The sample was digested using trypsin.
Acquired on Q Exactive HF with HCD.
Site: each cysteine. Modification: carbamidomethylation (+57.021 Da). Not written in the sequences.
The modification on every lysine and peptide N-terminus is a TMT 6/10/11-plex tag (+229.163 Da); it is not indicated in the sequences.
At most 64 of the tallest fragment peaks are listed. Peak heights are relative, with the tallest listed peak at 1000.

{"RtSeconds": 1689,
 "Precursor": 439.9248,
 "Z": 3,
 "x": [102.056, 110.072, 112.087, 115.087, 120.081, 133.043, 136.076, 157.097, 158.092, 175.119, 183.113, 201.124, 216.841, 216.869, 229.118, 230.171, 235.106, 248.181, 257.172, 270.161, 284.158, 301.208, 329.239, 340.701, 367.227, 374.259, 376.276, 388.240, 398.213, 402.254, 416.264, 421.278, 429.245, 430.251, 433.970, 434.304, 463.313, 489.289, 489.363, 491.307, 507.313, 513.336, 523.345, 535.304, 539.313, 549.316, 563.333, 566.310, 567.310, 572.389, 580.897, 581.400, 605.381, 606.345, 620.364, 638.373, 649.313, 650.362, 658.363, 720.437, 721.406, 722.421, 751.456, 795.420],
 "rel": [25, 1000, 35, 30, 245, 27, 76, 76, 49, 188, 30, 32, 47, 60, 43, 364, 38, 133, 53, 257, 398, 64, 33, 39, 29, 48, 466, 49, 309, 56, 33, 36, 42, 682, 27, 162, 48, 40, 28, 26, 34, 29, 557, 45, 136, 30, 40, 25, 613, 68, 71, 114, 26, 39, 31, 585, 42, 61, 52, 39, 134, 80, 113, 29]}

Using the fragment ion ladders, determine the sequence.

Precursor: m/z 439.9248; charge: 3+; neutral mass: 1316.753 Da.

Start at 19.018 (water plus a proton) and follow the y series from the C-terminus:
y1 376.276: +357.258 = K(+229.16)
y2 523.345: +147.069 = F
y3 638.373: +115.028 = D
y4 751.456: +113.083 = L/I
Final y -> MH+: 566.30 = a gap, not read here

Take a proton (1.007) as the start and read the b series from the N-terminus:
b1 301.208: +300.201 = A with the terminal +229.16
b2 430.251: +129.043 = E
b3 567.310: +137.059 = H
b5 795.420: +228.110 = possibly D + L/I, or E + V, or M + P
Delta mass, final b ion to full peptide (MH+ minus water): 504.33 = possibly F + K(+229.16)

The match is AEHLDFK (calculated mass 1316.749 Da). The ladders do not distinguish L from I.

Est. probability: 99%
What each peak is:
  102.056 immonium E
  110.072 immonium H
  120.081 immonium F
  201.124 LD-CO internal
  229.118 LD internal
  230.171 tag ion
  284.158 b(3)(2+)
  301.208 b(1)
  340.701 b(4)(2+)
  367.227 y(4)-H2O(2+)
  376.276 y(1)
  398.213 b(5)(2+)
  402.254 a(2)
  430.251 b(2)
  523.345 y(2)
  539.313 a(3)
  567.310 b(3)
  620.364 y(3)-H2O
  638.373 y(3)
  751.456 y(4)
  795.420 b(5)